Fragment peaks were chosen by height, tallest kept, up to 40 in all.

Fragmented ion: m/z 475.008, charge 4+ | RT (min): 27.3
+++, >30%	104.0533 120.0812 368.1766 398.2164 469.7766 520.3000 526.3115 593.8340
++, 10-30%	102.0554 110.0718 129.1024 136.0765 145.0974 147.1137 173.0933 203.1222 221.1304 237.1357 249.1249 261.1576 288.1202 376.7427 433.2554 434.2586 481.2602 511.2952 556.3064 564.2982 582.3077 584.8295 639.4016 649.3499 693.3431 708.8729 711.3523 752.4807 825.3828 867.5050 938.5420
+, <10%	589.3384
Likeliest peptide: MVHITEFTADLIKHNK
Probability correct: 0.99
Next best: n/a
Elemental formula: C85H137N23O24S | Calculated mass: 1895.9928 Da | Share of listed intensity explained: 95% | Backbone bonds with an ion: 14 of 15 | Protein match: Reductase, iron-sulfur binding subunit, putative (DVU_1289, Q72CJ4) | Location: 368-383 | Order taken from the database: M1-V2
Peak identities: 120.0812 imm. F; 520.3000 y9++; 368.1766 b3+; 104.0533 imm. M; 469.7766 y8++; 398.2164 y3+; 593.8340 y10++; 526.3115 y4+; 434.2586 y7++; 867.5050 y7+; 639.4016 y5+; 129.1024 y1-H2O+; 711.3523 b6+; 110.0718 imm. H; 237.1357 int VH; 481.2602 b4+; 102.0554 imm. E; 938.5420 y8+; 693.3431 b6-H2O+; 145.0974 int TA-CO; 582.3077 b5+; 376.7427 y6++; 649.3499 y11-H2O++; 288.1202 int TAD; 173.0933 int TA; 752.4807 y6+; 564.2982 b5-H2O+; 708.8729 y12++; 511.2952 y9-H2O++; 261.1576 y2+; 249.1249 int FT; 221.1304 int FT-CO; 556.3064 y14+++; 203.1222 a2+; 584.8295 y10-H2O++; 147.1137 y1+

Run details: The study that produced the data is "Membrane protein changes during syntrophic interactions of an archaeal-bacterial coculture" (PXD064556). Species in the dataset: Nitratidesulfovibrio vulgaris str. Hildenborough and Methanococcus maripaludis S2. The sample: material: whole cells; medium: CCMA medium, anaerobic, 37 °C; time: stationary phase. The protease used was trypsin. MS instrument: Orbitrap Exploris 480 | fragmentation: HCD.